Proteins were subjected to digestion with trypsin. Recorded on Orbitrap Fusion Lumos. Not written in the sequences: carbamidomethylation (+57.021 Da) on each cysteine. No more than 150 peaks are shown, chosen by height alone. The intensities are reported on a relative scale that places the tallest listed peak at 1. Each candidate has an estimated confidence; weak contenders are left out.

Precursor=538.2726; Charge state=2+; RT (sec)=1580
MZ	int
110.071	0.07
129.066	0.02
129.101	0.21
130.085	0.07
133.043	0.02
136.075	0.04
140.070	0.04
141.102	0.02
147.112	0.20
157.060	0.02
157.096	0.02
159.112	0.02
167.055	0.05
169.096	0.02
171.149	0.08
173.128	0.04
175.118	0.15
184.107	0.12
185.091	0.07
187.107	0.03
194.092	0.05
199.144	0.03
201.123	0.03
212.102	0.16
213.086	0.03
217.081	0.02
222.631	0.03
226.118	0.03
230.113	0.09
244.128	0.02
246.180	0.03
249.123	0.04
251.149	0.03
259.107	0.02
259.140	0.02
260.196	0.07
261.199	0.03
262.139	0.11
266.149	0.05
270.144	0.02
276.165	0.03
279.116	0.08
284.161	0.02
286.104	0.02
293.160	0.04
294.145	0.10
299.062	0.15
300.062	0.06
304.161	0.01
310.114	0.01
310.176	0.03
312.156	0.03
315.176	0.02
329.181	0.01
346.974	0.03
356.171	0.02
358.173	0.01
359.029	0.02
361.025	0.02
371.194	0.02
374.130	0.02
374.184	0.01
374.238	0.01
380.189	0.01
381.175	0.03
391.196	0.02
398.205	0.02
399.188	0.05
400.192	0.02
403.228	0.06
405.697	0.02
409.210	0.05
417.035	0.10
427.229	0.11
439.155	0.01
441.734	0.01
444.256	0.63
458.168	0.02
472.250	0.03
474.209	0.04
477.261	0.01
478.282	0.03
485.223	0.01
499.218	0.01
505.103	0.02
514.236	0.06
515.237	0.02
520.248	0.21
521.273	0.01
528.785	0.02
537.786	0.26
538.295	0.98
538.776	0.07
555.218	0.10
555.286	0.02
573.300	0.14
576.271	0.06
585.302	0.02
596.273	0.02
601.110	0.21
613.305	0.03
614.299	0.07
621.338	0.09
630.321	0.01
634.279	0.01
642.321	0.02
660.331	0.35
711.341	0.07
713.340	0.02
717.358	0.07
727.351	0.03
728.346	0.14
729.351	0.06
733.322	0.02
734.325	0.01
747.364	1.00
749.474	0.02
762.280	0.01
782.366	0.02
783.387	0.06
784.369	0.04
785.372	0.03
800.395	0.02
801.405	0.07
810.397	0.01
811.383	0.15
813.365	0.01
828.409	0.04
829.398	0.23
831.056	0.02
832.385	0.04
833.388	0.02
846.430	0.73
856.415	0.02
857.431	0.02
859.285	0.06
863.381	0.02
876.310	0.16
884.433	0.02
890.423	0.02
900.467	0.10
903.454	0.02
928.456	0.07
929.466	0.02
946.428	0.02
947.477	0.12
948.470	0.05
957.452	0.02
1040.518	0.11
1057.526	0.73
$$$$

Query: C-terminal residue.
R (arginine).

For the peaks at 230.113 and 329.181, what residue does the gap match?
It works out to 99.068, which fits valine (V) (residue mass 99.068).

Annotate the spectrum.
y1 (175.118) | y2 (276.165) | y4 (444.256) | y5 (573.300) | y6 (660.331) | y7 (747.364) | y7^2 (374.184) | y8 (846.430) | y9 (947.477) | b2 (230.113) | b3 (329.181) | y2-NH3 (259.140) | y4-NH3 (427.229) | y5-H2O (555.286) | y6-H2O (642.321) | y8-NH3 (829.398) | b2-H2O (212.102) | b2-NH3 (213.086) | b3-NH3 (312.156) | b4-H2O (398.205) | b4-NH3 (399.188) | b8-H2O (782.366) | internal PA-CO (141.102) | internal VS-CO (159.112) | internal PA (169.096) | internal TV-CO (173.128) | internal VS (187.107) | internal TV (201.123) | internal SE (217.081) | internal PAT (270.144)

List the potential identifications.
QTVSSEPATR 99%
Further peaks fit a co-eluting peptide: RQDNVNTVK, 2+, precursor 537.29. Ions: y1 (147.112) | y2 (246.180) | b3 (400.192) | b4 (514.236) | b5 (613.305) | b6 (727.351)